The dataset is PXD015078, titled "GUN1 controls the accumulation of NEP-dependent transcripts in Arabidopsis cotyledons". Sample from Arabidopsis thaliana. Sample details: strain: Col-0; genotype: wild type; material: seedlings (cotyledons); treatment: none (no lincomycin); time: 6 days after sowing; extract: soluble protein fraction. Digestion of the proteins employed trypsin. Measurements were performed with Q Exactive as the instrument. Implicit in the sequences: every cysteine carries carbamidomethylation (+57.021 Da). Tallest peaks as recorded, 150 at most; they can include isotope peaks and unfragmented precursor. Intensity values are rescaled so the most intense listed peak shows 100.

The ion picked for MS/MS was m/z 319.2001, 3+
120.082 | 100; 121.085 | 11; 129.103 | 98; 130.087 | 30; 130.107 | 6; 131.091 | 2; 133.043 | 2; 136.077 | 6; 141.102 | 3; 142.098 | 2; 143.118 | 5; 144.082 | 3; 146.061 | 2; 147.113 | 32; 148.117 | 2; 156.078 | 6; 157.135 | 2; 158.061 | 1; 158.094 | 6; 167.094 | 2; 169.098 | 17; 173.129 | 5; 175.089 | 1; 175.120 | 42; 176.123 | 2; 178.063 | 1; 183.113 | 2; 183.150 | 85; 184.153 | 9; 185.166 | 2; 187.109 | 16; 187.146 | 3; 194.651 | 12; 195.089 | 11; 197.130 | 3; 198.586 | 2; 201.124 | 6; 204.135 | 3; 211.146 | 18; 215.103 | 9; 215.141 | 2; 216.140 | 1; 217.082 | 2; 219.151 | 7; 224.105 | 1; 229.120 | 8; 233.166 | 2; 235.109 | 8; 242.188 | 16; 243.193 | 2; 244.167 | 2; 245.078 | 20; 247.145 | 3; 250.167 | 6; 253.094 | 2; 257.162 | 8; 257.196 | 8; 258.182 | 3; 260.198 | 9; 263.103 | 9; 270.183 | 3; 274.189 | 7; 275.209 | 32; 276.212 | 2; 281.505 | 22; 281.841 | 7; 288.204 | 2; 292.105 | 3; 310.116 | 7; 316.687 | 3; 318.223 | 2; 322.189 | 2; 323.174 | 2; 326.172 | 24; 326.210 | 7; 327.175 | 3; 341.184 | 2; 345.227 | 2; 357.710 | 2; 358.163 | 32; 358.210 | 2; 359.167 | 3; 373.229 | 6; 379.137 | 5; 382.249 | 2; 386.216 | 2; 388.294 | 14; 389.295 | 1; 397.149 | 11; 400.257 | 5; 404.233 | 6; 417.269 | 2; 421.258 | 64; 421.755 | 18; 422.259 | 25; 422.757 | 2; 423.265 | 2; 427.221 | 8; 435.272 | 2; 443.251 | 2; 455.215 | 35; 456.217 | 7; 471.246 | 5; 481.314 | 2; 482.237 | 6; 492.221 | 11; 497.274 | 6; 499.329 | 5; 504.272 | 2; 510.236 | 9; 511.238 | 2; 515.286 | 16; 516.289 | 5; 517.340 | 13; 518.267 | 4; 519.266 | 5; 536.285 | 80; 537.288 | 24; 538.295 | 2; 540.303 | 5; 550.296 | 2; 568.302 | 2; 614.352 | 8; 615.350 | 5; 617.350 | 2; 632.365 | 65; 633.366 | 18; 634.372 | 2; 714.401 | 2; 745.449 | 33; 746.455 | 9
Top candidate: IPIDEIKK
P(correct): 99%
Other candidates: none
Precursor error: +3.6 ppm
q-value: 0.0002
Order not fixed by the main ion series: none
Peak identities:
- 129.103: y1-H2O
- 130.087: y1-NH3
- 130.107: y1-H2O iso1
- 131.091: y1-NH3 iso1
- 147.113: y1
- 148.117: y1 iso1
- 183.150: a2
- 184.153: a2 iso1
- 194.651: y3²⁺
- 211.146: b2
- 250.167: y4-H2O²⁺
- 258.182: y2-NH3
- 275.209: y2
- 276.212: y2 iso1
- 281.505: y7³⁺
- 281.841: y7³⁺ iso1
- 316.687: y5²⁺
- 326.172: internal PID
- 327.175: internal PID iso1
- 358.163: internal IDE
- 359.167: internal IDE iso1
- 373.229: y6²⁺
- 388.294: y3
- 389.295: y3 iso1
- 455.215: internal PIDE
- 456.217: internal PIDE iso1
- 471.246: internal IDEI
- 499.329: y4-H2O
- 517.340: y4
- 540.303: a5
- 550.296: b5-H2O
- 568.302: b5
- 614.352: y5-H2O
- 615.350: y5-H2O iso1
- 632.365: y5
- 633.366: y5 iso1
- 634.372: y5 iso2
- 745.449: y6
- 746.455: y6 iso1